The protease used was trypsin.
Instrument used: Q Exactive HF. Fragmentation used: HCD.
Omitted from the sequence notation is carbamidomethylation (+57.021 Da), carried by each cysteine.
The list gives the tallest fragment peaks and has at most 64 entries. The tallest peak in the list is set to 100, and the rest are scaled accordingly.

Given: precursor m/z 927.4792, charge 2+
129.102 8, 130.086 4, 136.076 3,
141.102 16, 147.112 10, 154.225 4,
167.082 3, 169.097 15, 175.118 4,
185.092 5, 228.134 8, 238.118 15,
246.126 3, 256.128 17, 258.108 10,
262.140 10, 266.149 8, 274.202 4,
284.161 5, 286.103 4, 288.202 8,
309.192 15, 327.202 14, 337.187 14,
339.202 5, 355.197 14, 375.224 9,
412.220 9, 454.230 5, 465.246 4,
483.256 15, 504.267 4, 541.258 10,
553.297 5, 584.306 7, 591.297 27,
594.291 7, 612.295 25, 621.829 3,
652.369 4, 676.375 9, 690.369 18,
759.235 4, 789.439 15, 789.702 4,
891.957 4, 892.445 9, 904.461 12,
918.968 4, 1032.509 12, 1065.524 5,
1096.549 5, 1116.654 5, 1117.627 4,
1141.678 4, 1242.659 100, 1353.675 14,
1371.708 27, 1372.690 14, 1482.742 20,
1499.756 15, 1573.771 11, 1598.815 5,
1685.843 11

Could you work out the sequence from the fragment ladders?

Given a precursor m/z of 927.4792 and a charge of 2+, the neutral mass equals 1852.944 Da.

The y series is read from the C-terminus and starts from water plus a proton (19.018):
y1 147.112: +128.094 = K
y2 262.140: +115.028 = D
y3 375.224: +113.084 = L/I
y4 504.267: +129.043 = E
y5 591.297: +87.030 = S
y6 690.369: +99.072 = V
y7 789.439: +99.070 = V
y8 904.461: +115.022 = D
y9 1032.509: +128.048 = Q
y11 1242.659: +210.150 = perhaps L/I + P (order unknown)
y12 1371.708: +129.049 = E
y13 1499.756: +128.048 = Q
y14 1598.815: +99.059 = V
y15 1685.843: +87.028 = S
End of the y ladder to MH+: 168.11 = perhaps A + P (order unknown)

With a proton (1.007) as the starting point, the b ladder from the N-terminus reads:
b2 169.097: +168.090 = perhaps A + P (order unknown)
b3 256.128: +87.031 = S
b4 355.197: +99.069 = V
b5 483.256: +128.059 = Q
b6 612.295: +129.039 = E
b ion 1065.524: +453.229 = a gap that this step does not resolve

Combined: {168.090}SVQE{210.150}QDVVSELDK. These steps give only the mass of each gap. L = Leu or Ile.

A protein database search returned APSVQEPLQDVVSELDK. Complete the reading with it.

168.090 = AP (calculated 168.090)
210.150 = PL (calculated 210.137)
The whole peptide comes to 1852.942 Da, against 1852.944 measured.

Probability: 99%
Labelled peaks: 147.112 is y1+ | 262.140 is y2+ | 375.224 is y3+ | 504.267 is y4+ | 591.297 is y5+ | 690.369 is y6+ | 789.439 is y7+ | 904.461 is y8+ | 1032.509 is y9+ | 1242.659 is y11+ | 621.829 is y11++ | 1371.708 is y12+ | 1499.756 is y13+ | 1598.815 is y14+ | 1685.843 is y15+ | 891.957 is y16++ | 169.097 is b2+ | 256.128 is b3+ | 355.197 is b4+ | 483.256 is b5+ | 612.295 is b6+ | 1065.524 is b10+ | 129.102 is y1-H2O+ | 130.086 is y1-NH3+ | 1353.675 is y12-H2O+ | 1482.742 is y13-NH3+ | 238.118 is b3-H2O+ | 337.187 is b4-H2O+ | 465.246 is b5-H2O+ | 594.291 is b6-H2O+ | 141.102 is a2+ | 228.134 is a3+ | 327.202 is a4+ | 584.306 is a6+ | 918.968 is parent-NH3++ | 167.082 is int(PS-H2O) | 185.092 is int(PS) | 258.108 is int(QE) | 266.149 is int(PSV-H2O) | 284.161 is int(PSV) | 339.202 is int(PLQ) | 412.220 is int(PSVQ) | 454.230 is int(VQEP) | 541.258 is int(PSVQE) | 553.297 is int(PLQDV) | 652.369 is int(PLQDVV)